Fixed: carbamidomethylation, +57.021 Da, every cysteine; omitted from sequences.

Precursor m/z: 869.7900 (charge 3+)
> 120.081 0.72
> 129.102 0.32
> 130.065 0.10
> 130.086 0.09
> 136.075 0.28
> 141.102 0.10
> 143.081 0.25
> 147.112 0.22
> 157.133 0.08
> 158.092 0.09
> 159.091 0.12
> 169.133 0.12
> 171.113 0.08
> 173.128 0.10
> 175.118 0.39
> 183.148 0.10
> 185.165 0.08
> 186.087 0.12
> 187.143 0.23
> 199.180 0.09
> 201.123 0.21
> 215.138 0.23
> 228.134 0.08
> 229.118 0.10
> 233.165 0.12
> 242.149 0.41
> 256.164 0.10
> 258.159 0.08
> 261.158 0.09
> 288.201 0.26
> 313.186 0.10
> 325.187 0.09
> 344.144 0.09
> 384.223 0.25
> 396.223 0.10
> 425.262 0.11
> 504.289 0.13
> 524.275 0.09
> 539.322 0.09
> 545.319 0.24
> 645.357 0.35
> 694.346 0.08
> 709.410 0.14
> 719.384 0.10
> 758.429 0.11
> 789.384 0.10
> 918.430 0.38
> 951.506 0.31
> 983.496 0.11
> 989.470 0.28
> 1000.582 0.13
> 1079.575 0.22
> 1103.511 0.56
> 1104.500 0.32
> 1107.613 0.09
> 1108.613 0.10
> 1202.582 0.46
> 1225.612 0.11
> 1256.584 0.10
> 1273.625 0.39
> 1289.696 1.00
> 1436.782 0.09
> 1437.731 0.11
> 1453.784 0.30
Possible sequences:
  ITPVQAVN[+0.9840]VGQLLAVNAEEDAWLR: 40%
  ITPVQAVNVGQ[+0.9840]LLAVNAEEDAWLR: 30%
  ITPVQAVNVGQLLAVNAEEDAWLR with an M+1 precursor: 25%
Source protein: Tudor domain-containing protein 7 (TDRD7, Q8NHU6)
Identified fragments for the first candidate: y1 175.118 | y2 288.201 | y4 545.319 | y6 789.384 | y7 918.430 | y8 989.470 | y9 1103.511 | y10 1202.582 | y11 1273.625 | b2 215.138 | b5 539.322 | b11 1108.613 | y1-NH3 158.092 | y11-NH3 1256.584 | a2 187.143 | PVQ internal 325.187 | PVQA internal 396.223 | imm. W 159.091

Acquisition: Biological source: Homo sapiens. Experimental condition: run type: fraction series; strain: HEK293; material: cells; dose: 1 mg peptide; fraction: 02. Proteolysis: trypsin. The experiment used HCD for fragmentation.